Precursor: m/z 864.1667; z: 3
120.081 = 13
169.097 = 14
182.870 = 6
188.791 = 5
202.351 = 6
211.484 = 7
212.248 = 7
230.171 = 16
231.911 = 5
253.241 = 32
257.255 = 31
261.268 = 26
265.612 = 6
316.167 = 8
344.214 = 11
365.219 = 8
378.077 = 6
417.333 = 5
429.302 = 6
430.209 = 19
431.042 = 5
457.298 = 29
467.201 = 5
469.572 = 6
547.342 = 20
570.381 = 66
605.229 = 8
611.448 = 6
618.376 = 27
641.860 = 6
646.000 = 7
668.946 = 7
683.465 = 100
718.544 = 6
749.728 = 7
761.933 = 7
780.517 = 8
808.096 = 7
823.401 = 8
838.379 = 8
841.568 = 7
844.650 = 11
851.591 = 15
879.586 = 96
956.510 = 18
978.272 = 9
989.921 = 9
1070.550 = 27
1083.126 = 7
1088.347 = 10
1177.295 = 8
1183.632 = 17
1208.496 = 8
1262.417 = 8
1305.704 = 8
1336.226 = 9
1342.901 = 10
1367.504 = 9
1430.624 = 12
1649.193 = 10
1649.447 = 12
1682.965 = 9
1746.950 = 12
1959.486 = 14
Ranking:
1. [TMT6plex]-NLILPVPAFNVINGGSHAGNK[TMT6plex], probability 99%
PTMs: a TMT 6/10/11-plex tag on the N-terminus and a TMT 6/10/11-plex tag on K21
Chemical formula: C112[13C]8H194N30[15N]2O31
Calculated monoisotopic mass: 2589.4797 Da
Precursor error: -0.5 ppm
Matched intensity: 56%
Cleavages seen: 12 of 20
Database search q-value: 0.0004
Peak assignments:
mz,ion
120.081,imm F
169.097,int PA
230.171,tag ion
316.167,int PAF
344.214,b1
365.219,int PVPA
429.302,a2
430.209,int PAFN
457.298,b2
547.342,y3
570.381,b3
618.376,y4
641.860,y11^2+
683.465,b4
780.517,b5
851.591,a6
879.586,b6
956.510,y8
1070.550,y9
1183.632,y10

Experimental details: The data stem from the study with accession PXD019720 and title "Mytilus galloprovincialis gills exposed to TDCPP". Sampled organism(s): Mytilus galloprovincialis. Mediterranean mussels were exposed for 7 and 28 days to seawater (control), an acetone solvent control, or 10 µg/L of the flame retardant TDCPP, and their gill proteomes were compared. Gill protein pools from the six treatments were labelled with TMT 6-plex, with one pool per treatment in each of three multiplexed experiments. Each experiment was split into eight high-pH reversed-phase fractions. Conditions of this sample: run type: fraction series; material: gills; mixed conditions: control, solvent control (acetone) and TDCPP 10 µg/L at 7 and 28 days; extract: high pH reversed-phase peptide fraction; fraction: fraction 8. Proteins were subjected to digestion with trypsin. Data acquired on LTQ Orbitrap Elite.